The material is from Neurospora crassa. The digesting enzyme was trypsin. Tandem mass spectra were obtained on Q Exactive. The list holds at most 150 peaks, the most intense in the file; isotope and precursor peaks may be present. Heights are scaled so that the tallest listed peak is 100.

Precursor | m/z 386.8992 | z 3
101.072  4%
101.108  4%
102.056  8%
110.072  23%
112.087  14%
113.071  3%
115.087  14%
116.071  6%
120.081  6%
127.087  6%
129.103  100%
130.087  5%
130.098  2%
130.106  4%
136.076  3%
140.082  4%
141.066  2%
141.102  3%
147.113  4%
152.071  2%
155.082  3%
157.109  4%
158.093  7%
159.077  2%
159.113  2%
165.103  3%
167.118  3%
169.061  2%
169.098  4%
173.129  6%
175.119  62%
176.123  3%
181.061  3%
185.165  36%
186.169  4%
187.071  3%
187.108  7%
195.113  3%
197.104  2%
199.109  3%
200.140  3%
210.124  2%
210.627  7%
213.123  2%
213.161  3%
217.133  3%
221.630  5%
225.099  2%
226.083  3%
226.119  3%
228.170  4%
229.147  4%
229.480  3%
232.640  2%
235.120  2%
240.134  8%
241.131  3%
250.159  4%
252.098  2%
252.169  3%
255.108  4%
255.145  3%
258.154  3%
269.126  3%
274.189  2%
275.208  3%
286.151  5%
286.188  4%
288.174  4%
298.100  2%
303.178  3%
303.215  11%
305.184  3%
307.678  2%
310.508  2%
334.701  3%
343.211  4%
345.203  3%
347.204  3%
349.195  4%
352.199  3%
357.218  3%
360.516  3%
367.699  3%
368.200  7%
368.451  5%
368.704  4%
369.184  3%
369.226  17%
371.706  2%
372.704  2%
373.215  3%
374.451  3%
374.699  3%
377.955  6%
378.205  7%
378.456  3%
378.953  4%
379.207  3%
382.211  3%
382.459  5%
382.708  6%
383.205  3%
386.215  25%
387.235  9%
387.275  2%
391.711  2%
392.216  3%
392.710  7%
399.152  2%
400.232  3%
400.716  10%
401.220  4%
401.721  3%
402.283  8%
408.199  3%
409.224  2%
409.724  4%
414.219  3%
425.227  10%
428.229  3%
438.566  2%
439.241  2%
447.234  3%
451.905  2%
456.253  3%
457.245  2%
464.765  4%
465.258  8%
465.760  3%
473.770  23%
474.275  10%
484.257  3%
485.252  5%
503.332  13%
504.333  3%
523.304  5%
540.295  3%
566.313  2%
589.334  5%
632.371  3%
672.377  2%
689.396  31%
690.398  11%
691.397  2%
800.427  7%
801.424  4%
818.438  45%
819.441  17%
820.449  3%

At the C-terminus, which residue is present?
R (arginine).

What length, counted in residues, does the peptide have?
It has 10 residues.

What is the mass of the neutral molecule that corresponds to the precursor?
1157.676 Da, from (m/z − 1.00728) × 3.

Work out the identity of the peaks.
101.11 immonium K, 102.06 immonium E, 112.09 immonium R-NH3, 157.11 y1-H2O, 158.09 y1-NH3, 175.12 y1, 176.12 y1 iso1, 185.17 a2, 186.17 a2 iso1, 213.16 b2, 252.17 y4++, 286.19 y2-NH3, 303.22 y2, 345.20 y6++, 400.72 y7-H2O++, 401.22 y7-H2O++ iso1, 401.72 y7-H2O++ iso2, 402.28 y3, 409.72 y7++, 464.77 y8-H2O++, 465.26 y8-NH3++, 465.76 y8-NH3++ iso1, 473.77 y8++, 474.28 y8++ iso1, 503.33 y4, 504.33 y4 iso1, 523.30 y9++, 632.37 y5, 689.40 y6, 690.40 y6 iso1, 691.40 y6 iso2, 800.43 y7-H2O, 801.42 y7-H2O iso1, 818.44 y7, 819.44 y7 iso1, 820.45 y7 iso2

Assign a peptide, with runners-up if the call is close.
LVKEGETVKR
Reliability: very strong

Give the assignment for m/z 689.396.
m/z 689.396 represents y6, namely the last 6 residues (GETVKR), charge 1+.

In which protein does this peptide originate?
ATP synthase subunit alpha, mitochondrial (atp-1, P37211), residues 122 to 131.

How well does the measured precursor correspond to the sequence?
Error -0.9 ppm vs. calculated m/z 386.8996.

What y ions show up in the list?
y1, y2, y3, y4, y5, y6, y7, y8 and y9.